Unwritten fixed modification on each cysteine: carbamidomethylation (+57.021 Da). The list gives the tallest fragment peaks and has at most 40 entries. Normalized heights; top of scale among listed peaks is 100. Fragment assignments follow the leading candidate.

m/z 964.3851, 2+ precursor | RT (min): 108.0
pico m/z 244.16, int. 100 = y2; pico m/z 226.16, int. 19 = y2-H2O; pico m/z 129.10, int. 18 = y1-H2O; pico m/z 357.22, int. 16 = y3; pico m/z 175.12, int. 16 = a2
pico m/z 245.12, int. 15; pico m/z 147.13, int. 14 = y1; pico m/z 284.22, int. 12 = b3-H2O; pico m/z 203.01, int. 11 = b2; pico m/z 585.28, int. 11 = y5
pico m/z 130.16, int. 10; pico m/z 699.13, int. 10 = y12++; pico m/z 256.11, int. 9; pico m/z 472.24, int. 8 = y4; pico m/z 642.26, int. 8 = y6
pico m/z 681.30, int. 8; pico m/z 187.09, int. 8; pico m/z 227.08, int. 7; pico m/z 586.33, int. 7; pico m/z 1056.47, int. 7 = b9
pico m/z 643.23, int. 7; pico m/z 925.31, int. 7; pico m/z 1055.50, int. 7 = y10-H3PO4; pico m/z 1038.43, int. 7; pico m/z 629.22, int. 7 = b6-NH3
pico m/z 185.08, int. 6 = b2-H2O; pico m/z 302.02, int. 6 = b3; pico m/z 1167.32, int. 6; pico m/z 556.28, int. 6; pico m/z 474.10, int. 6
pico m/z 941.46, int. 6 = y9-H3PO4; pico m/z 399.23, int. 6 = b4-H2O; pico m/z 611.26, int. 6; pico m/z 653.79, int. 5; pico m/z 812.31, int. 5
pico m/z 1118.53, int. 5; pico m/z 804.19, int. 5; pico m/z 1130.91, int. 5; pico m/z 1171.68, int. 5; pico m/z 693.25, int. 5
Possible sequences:
* DSVDDNENS(ph)DDGLDIPK, firm, 98%
Calculated mass: 1926.7368 Da | Precursor mass error: +9.8 ppm | Species: Saccharomyces cerevisiae | Measured neutral mass: 1926.756 Da

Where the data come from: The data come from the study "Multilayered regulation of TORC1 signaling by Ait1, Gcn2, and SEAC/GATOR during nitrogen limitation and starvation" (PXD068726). Sample: Saccharomyces cerevisiae. Proteins reduced/alkylated (TCEP, iodoacetamide), digested with LysC then trypsin, C18 desalted, phosphopeptides enriched with Ti(IV)-IMAC (flow-through kept for total protein); label-free LC-MS/MS on Orbitrap Fusion Lumos. The proteins were cleaved with trypsin. Spectra were acquired on Orbitrap Fusion Lumos. The fragment scans are low resolution (about ±0.5 m/z).